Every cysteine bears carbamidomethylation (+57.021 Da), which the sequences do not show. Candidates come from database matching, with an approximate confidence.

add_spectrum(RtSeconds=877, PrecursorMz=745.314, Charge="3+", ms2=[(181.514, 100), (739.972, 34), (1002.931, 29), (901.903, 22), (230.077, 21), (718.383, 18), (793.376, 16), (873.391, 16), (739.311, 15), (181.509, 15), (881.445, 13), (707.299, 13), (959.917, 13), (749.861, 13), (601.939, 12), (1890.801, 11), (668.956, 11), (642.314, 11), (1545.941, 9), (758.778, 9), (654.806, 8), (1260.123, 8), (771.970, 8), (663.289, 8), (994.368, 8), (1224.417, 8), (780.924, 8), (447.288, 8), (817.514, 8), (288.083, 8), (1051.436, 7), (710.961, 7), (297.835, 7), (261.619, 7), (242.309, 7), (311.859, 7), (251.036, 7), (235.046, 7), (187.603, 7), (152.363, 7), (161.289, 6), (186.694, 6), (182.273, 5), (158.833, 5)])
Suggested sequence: NDSDGCSSQHQHYQGSTAVR [0.90]
PTMs: only the fixed ones; Monoisotopic mass: 2232.9203 Da; Share of listed intensity explained: 38%; Cleavages seen: 9 of 19; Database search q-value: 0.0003; From protein: Protein kinase domain-containing protein (CHLRE_16g674403v5, A0A2K3CVS1); Precursor neutral mass: 2232.920 Da; Order not fixed by the main ion series: S3-D4, S8-Q9, H10-H12, Q14-R20
Ions assigned: 230.077 b2+, 642.314 y11++, 668.956 y18+++, 707.299 y19+++, 718.383 y7+, 739.311 precursor-H2O+++, 749.861 y13++, 758.778 b13++, 793.376 y14++, 873.391 y15++, 881.445 y8+, 901.903 y16++, 1002.931 y18++, 1051.436 y19-H2O++

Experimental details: The sample material stems from Chlamydomonas reinhardtii. Sample conditions: strain: CC-4422 (dhc1b-3, mt+); genotype: dhc1b-3 temperature-sensitive dynein-2 heavy chain mutant; material: cilia; treatment: 34 °C for 10 hours, in situ DSSO cross-linking; medium: Tris-acetate-phosphate (TAP); extract: DSSO cross-linked peptides, size exclusion chromatography fraction; fraction: SEC B12. Cleavage enzyme: trypsin. Source instrument: Orbitrap Eclipse.